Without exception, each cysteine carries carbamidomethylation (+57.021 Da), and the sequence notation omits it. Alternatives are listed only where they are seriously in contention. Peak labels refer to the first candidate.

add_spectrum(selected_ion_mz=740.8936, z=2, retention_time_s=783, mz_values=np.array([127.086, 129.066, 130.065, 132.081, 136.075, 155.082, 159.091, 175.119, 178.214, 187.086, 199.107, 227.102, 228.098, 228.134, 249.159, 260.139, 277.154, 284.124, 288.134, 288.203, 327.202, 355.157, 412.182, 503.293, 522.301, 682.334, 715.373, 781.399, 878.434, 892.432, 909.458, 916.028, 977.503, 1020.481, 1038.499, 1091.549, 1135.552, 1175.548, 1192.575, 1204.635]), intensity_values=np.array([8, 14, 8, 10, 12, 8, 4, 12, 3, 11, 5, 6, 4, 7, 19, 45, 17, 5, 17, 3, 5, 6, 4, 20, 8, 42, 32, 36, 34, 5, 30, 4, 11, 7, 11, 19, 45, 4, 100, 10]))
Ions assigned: 175.119 y1+, 503.293 y5+, 715.373 y7+, 878.434 y8+, 977.503 y9+, 1091.549 y10+, 1204.635 y11+, 277.154 b2+, 249.159 a2+, 327.202 internal LNV, 136.075 imm. Y
First choice: YLLNVYPDGLTGR
Conf.: secure, 99%
Lower-ranked matches: none in contention
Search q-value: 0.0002

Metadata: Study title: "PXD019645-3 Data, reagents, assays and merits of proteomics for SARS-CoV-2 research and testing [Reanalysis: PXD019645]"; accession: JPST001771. Peptides were produced with trypsin as the protease. For these measurements the instrument was Orbitrap Fusion Lumos.